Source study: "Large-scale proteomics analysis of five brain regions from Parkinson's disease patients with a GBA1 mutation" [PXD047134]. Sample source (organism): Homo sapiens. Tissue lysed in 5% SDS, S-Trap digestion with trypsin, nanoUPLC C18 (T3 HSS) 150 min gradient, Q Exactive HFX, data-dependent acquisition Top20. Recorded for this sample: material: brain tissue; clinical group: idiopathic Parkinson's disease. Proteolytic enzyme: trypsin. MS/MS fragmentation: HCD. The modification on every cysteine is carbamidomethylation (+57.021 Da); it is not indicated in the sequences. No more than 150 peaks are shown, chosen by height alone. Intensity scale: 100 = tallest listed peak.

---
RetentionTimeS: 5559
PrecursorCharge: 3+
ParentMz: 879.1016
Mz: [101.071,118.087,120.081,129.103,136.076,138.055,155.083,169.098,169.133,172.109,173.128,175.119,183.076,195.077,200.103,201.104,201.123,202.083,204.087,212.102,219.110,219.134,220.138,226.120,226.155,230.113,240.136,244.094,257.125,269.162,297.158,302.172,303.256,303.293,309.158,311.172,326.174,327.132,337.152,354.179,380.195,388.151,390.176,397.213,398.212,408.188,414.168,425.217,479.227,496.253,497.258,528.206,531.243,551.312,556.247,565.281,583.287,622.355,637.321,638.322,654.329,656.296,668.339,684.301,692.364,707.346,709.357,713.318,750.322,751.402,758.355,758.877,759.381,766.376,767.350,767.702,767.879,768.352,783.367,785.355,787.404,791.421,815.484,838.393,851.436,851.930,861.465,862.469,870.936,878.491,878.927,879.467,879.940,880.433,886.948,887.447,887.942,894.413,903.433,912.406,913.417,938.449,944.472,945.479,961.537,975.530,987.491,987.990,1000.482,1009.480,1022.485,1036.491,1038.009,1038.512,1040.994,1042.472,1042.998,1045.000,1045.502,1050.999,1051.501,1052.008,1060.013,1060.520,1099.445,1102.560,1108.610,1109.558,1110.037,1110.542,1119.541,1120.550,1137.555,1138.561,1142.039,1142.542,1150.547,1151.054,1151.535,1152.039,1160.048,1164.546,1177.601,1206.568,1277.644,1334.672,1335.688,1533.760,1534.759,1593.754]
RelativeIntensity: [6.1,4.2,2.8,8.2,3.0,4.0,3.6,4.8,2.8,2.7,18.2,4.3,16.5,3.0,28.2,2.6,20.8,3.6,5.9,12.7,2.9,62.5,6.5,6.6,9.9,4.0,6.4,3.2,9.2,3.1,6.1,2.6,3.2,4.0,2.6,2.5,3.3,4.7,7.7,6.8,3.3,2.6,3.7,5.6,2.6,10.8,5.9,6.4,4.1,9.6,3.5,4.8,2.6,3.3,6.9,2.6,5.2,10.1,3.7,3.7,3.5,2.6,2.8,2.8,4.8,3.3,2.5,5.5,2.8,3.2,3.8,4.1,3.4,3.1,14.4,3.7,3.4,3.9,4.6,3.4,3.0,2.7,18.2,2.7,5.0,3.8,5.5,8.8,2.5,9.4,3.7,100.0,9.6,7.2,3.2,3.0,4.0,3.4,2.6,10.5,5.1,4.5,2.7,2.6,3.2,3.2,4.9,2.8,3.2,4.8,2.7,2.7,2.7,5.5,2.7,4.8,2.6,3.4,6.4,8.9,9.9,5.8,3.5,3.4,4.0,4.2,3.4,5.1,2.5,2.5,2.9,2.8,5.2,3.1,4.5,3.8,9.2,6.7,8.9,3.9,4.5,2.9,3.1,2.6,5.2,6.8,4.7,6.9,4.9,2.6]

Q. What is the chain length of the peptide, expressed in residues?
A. A total of 27 residues.

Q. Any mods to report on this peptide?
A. Modifications to report: none.

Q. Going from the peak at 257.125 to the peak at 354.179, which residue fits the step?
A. The interval measures 97.054 and matches proline (P), residue mass 97.053.

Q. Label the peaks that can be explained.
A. 118.087 y1, 219.134 y2, 200.103 b2, 257.125 b3, 354.179 b4, 425.217 b5, 496.253 b6, 583.287 b7, 654.329 b8, 783.367 b9, 912.406 b10, 1137.555 b12, 1533.760 b16, 851.436 b18++, 886.948 b19++, 987.491 b21++, 1045.000 b22++, 201.123 y2-H2O, 183.076 b2-NH3, 337.152 b4-NH3, 408.188 b5-NH3, 479.227 b6-NH3, 565.281 b7-H2O, 1119.541 b12-H2O, 758.877 b16-NH3++, 1036.491 b22-NH3++, 1150.547 b24-H2O++, 172.109 a2, 1109.558 a12, 155.083 int. GP, 169.098 int. PA, 202.083 int. NS, 212.102 int. QT-H2O, 226.120 int. GPA, 226.155 int. PK, 230.113 int. QT, 240.136 int. PAA, 244.094 int. DQ, 297.158 int. GPAA, 302.172 int. TVT, 311.172 int. APAA, 326.174 int. PVE, 388.151 int. ANSD, 397.213 int. PVEA, 622.355 int. PKPVEA, 101.071 imm Q, 201.104 b2 iso1, 220.138 y2 iso1, 497.258 b6 iso1, 759.381 b16-NH3++ iso1, 887.447 b19++ iso1, 887.942 b19++ iso2, 913.417 b10 iso1, 987.990 b21++ iso1, 1045.502 b22++ iso1, 1120.550 b12-H2O iso1, 1138.561 b12 iso1, 1151.054 b24-H2O++ iso1, 1534.759 b16 iso1

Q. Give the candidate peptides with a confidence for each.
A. AQGPAASAEEPKPVEAPAANSDQTVTV, probability 0.99